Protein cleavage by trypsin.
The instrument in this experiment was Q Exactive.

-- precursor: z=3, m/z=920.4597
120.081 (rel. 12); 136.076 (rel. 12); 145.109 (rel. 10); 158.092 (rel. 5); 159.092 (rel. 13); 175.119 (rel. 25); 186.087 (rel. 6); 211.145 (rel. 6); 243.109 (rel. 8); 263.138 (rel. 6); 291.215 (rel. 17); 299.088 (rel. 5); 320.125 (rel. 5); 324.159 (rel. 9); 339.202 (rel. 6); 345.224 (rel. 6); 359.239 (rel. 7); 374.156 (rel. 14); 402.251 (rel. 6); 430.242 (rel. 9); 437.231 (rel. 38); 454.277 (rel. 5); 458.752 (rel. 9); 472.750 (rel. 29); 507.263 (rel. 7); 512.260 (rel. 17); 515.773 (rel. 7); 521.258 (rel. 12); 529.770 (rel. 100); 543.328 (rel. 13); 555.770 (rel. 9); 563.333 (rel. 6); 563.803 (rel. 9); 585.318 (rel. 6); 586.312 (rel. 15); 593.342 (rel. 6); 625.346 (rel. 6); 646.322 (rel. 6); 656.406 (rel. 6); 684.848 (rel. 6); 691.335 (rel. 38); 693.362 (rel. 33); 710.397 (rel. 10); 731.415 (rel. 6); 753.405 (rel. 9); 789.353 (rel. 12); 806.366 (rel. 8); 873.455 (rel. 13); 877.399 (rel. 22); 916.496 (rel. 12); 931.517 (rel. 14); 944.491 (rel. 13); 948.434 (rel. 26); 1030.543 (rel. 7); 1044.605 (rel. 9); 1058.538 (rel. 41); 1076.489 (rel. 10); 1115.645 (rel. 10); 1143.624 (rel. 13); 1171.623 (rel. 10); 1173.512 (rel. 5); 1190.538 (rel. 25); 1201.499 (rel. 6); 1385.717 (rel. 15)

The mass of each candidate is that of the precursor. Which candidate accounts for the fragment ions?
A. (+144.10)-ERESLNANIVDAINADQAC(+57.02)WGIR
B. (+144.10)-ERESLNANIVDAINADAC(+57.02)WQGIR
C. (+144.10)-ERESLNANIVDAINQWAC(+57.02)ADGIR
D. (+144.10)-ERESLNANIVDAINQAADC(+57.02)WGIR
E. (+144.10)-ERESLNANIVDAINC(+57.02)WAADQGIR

Answer: D ((+144.10)-ERESLNANIVDAINQAADC(+57.02)WGIR). Tally of matched b and y ions: 16 for A, 15 for B, 16 for C, 19 for D and 15 for E.

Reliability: 99%
Interpreted peaks:
145.109 intact tag
158.092 y1-17
159.092 imm. W
175.119 y1
186.087 internal NA
243.109 internal NQ
345.224 y3
437.231 b6(2+)
472.750 b7(2+)
521.258 b8-17(2+)
529.770 b8(2+)
586.312 b9(2+)
646.322 b4
684.848 b11-17(2+)
691.335 y5
693.362 b11(2+)
806.366 y6
873.455 b6
877.399 y7
916.496 a7
944.491 b7
948.434 y8
1030.543 a8
1058.538 b8
1076.489 y9
1143.624 a9
1171.623 b9
1173.512 y10-17
1190.538 y10
1385.717 b11